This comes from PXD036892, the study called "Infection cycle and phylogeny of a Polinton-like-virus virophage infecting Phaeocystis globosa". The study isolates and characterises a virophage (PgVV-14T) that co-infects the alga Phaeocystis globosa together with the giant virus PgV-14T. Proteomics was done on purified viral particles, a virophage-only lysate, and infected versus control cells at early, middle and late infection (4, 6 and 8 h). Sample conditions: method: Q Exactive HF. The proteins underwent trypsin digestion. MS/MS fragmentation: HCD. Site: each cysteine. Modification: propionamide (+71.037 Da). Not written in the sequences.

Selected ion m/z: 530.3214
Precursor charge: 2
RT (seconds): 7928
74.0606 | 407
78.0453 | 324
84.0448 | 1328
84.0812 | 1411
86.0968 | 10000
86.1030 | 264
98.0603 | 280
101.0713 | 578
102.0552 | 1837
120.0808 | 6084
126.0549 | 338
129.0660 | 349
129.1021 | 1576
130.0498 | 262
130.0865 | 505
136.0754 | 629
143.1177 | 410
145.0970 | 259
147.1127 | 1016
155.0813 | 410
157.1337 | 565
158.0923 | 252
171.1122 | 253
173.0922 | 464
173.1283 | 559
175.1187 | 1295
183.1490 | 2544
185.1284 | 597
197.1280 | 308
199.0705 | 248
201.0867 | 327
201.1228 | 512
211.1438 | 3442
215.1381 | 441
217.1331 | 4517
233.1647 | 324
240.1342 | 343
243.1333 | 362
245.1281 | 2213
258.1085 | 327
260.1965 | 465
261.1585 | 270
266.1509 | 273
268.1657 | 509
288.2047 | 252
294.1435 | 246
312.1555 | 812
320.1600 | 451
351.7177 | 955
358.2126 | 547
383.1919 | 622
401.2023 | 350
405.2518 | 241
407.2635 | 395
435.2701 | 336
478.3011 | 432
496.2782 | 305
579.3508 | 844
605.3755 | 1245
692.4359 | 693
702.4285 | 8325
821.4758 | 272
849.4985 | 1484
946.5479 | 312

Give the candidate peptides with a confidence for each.
LPFPGLFLR (99%)

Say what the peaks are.
immonium L/I = 86.0968, immonium F = 120.0808, int. GL-CO = 143.1177, int. PG = 155.0813, y1-NH3 = 158.0923, int. GL = 171.1122, y1 = 175.1187, a2 = 183.1490, b2 = 211.1438, int. PF-CO = 217.1331, int. LF-CO = 233.1647, int. PF = 245.1281, int. LF = 261.1585, int. PGL = 268.1657, y2 = 288.2047, y6++ = 351.7177, b3 = 358.2126, y3 = 435.2701, y5 = 605.3755, y6 = 702.4285, y7 = 849.4985, y8 = 946.5479